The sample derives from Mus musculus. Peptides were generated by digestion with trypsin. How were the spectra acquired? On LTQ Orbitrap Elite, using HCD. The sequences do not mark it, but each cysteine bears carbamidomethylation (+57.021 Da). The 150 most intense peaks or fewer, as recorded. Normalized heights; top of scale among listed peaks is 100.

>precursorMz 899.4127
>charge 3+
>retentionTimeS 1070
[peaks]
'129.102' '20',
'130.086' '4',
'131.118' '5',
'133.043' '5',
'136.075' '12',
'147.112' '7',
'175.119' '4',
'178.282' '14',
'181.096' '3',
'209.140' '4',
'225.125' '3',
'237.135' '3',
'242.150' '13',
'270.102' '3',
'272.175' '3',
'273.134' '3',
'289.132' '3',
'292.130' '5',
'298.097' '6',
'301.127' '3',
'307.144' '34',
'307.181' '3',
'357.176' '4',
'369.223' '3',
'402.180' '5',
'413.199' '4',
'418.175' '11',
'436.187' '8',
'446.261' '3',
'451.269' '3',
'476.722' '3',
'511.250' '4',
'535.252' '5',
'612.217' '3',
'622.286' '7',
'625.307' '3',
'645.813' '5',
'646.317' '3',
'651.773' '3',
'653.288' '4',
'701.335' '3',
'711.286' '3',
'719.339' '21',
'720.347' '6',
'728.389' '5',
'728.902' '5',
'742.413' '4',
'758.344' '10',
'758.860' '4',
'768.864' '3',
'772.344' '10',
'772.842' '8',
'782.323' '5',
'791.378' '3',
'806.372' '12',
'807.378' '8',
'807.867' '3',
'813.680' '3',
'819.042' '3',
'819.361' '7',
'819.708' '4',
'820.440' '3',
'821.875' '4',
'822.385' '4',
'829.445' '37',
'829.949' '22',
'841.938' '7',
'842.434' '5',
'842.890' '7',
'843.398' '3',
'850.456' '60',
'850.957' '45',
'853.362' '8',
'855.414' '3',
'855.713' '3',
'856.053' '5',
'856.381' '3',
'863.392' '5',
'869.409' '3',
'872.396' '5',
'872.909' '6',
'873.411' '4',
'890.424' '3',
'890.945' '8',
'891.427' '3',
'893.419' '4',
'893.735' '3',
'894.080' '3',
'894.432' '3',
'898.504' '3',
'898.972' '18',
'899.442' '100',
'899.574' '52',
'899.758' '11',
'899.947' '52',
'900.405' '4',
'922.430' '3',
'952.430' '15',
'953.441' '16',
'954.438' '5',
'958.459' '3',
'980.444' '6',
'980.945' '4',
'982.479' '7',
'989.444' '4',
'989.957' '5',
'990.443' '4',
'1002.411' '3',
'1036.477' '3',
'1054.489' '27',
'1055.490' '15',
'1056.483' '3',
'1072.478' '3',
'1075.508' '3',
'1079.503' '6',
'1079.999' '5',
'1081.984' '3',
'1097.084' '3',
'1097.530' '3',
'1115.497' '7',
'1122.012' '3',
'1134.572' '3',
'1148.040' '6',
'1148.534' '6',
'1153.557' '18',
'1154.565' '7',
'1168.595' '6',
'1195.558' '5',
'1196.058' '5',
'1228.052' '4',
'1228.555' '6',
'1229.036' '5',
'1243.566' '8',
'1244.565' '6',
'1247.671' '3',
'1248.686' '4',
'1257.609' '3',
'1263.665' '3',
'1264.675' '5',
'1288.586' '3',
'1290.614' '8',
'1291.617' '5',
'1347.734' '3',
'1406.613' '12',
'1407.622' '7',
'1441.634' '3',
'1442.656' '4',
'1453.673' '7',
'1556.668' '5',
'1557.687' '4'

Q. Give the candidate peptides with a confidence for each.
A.
#1 IQCHNEAVYQYHVTFSPSVECK | high

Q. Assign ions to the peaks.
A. y1 at 147.112; y2 at 307.144; y3 at 436.187; y4 at 535.252; y5 at 622.286; y6 at 719.339; y7 at 806.372; y8 at 953.441; y9 at 1054.489; y10 at 1153.557; y11 at 1290.614; y11++ at 645.813; y12 at 1453.673; y13++ at 791.378; y14++ at 872.909; y15++ at 922.430; y18++ at 1079.503; y19++ at 1148.040; y20++ at 1228.052; b2 at 242.150; b3 at 402.180; b5 at 653.288; b6 at 782.323; b7 at 853.362; b8 at 952.430; b8++ at 476.722; b9 at 1115.497; b10 at 1243.566; b11 at 1406.613; b12++ at 772.344; b13++ at 821.875; b14++ at 872.396; b16++ at 989.444; b20++ at 1195.558; y1-H2O at 129.102; y1-NH3 at 130.086; y2-H2O at 289.132; y3-H2O at 418.175; y6-H2O at 701.335; y9-H2O at 1036.477; b2-NH3 at 225.125; b14-H2O++ at 863.392; b16-H2O++ at 980.444; b18-H2O++ at 1072.478; b19-H2O++ at 1122.012; precursor-H2O+++ at 893.419; precursor-NH3+++ at 893.735; internal HV-CO at 209.140; internal HV at 237.135; internal CH-CO at 270.102; internal YQ at 292.130; internal CH at 298.097; Imm-C(cam) at 133.043; Imm-Y at 136.075; y11++ isotope at 646.317; y6 isotope at 720.347; b12++ isotope at 772.842; y7 isotope at 807.378; y14++ isotope at 873.411; y8 isotope at 954.438; b16-H2O++ isotope at 980.945; y9 isotope at 1055.490; y18++ isotope at 1079.999; y19++ isotope at 1148.534; y10 isotope at 1154.565; b20++ isotope at 1196.058; y20++ isotope at 1228.555; b10 isotope at 1244.565; y11 isotope at 1291.617; b11 isotope at 1407.622

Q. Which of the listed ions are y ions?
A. y1, y2, y3, y4, y5, y6, y7, y8, y9, y10, y11, y12, y13, y14, y15, y18, y19 and y20.

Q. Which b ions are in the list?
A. b2, b3, b5, b6, b7, b8, b9, b10, b11, b12, b13, b14, b16 and b20.